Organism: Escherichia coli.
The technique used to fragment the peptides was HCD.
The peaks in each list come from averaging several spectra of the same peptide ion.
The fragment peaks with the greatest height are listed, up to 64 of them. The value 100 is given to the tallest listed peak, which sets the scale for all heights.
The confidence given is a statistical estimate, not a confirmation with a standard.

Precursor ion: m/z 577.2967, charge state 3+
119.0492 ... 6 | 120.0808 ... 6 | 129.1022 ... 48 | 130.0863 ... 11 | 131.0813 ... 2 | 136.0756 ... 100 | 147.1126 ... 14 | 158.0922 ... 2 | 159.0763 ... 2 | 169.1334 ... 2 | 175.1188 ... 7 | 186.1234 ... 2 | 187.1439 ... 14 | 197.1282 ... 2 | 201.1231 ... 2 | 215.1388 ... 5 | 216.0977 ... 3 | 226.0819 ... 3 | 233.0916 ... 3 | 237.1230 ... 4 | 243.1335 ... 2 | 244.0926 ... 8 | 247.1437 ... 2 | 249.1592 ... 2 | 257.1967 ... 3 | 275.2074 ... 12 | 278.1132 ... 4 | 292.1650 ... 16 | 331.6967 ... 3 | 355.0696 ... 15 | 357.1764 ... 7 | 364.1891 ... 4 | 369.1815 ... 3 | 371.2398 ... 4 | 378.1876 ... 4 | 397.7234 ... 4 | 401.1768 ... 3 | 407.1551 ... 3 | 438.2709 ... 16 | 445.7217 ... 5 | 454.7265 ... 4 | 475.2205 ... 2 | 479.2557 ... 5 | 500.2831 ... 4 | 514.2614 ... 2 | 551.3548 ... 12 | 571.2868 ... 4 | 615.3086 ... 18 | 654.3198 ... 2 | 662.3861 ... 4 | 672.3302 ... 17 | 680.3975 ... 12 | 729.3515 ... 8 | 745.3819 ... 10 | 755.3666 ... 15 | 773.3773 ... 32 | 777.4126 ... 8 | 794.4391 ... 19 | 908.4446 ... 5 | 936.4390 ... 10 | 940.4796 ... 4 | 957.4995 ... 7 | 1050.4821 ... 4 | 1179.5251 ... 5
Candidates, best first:
1. TLREN[+0.9840]GTYNEIYKK [99%]
Molecular formula: C76H120N20O26
Theoretical neutral mass: 1728.8683 Da
Intensity explained: 86%
Source protein: Glutamine-binding periplasmic protein (glnH, P0AEQ3)
Protein positions: 228-241
Organism: Escherichia coli
Interpreted peaks: 136.0756 is imm. Y, 129.1022 is y1-H2O, 773.3773 is b7, 794.4391 is y6, 615.3086 is b5, 672.3302 is b6, 438.2709 is y3, 292.1650 is internal YK, 755.3666 is b7-H2O, 187.1439 is a2, 147.1126 is y1, 275.2074 is y2, 680.3975 is y5, 551.3548 is y4, 130.0863 is y1-NH3, 936.4390 is b8, 745.3819 is a7, 244.0926 is internal NE, 777.4126 is y6-NH3, 957.4995 is y7, 357.1764 is internal NEI, 908.4446 is a8, 479.2557 is y7²⁺, 215.1388 is b2, 1179.5251 is b10, 1050.4821 is b9, 397.7234 is y6²⁺, 278.1132 is internal YN, 371.2398 is b3, 571.2868 is parent-H2O³⁺, 500.2831 is b4, 940.4796 is y7-NH3, 662.3861 is y5-H2O, 378.1876 is b7-H2O²⁺, 401.1768 is internal REN[+0.9840], 257.1967 is y2-H2O, 407.1551 is internal YNE, 331.6967 is y5-H2O²⁺, 216.0977 is internal NE-CO, 226.0819 is internal NE-H2O, 514.2614 is internal LREN[+0.9840], 197.1282 is b2-H2O, 654.3198 is b6-H2O, 159.0763 is internal GT, 131.0813 is internal GT-CO, 186.1234 is b3²⁺, 243.1335 is internal EI